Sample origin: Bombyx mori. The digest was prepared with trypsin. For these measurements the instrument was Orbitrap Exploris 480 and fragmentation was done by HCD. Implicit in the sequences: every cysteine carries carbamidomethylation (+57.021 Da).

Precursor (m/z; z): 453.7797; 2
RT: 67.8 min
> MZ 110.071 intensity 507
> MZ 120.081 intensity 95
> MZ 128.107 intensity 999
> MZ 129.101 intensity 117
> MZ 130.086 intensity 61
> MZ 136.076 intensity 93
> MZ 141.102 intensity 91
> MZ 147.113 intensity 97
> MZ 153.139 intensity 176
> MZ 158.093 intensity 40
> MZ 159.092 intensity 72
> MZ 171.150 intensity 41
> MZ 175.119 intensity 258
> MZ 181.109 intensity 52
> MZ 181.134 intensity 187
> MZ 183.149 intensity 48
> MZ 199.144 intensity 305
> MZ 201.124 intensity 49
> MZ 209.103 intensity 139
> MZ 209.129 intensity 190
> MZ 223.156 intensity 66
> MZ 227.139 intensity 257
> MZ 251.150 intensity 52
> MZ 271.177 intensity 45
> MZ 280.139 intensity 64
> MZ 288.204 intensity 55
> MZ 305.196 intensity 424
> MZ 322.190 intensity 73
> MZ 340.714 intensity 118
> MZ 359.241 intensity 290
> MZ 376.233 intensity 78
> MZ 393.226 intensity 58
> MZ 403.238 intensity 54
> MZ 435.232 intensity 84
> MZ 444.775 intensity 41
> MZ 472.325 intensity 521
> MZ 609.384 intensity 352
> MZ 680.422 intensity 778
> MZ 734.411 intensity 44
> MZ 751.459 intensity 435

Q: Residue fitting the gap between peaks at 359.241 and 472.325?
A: The separation is 113.084, consistent with leucine or isoleucine (L/I) at residue mass 113.084.

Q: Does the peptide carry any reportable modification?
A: Yes, the peptide bears acetylation on the N-terminus.

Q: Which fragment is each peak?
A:
| m/z | ion |
|---|---|
| 110.071 | imm(H) |
| 128.107 | a1 |
| 158.093 | y1-NH3 |
| 175.119 | y1 |
| 181.109 | AH-CO internal |
| 199.144 | a2 |
| 209.103 | AH internal |
| 209.129 | b2-H2O |
| 223.156 | HI-CO internal |
| 227.139 | b2 |
| 251.150 | HI internal |
| 271.177 | y2-NH3 |
| 280.139 | AAH internal |
| 288.204 | y2 |
| 305.196 | y5^2 |
| 322.190 | AHI internal |
| 340.714 | y6^2 |
| 359.241 | y3 |
| 376.233 | y7^2 |
| 393.226 | AAHI internal |
| 435.232 | b4 |
| 444.775 | prec-H2O^2 |
| 472.325 | y4 |
| 609.384 | y5 |
| 680.422 | y6 |
| 751.459 | y7 |

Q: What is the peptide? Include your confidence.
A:
1) (+42.01)-LAAHIALR (confidence 0.90)

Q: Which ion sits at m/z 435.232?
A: m/z 435.232 is b4: the first 4 residues (LAAH), charge 1+.

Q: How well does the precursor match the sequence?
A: Theoretical m/z 453.7796; mass error +0.2 ppm.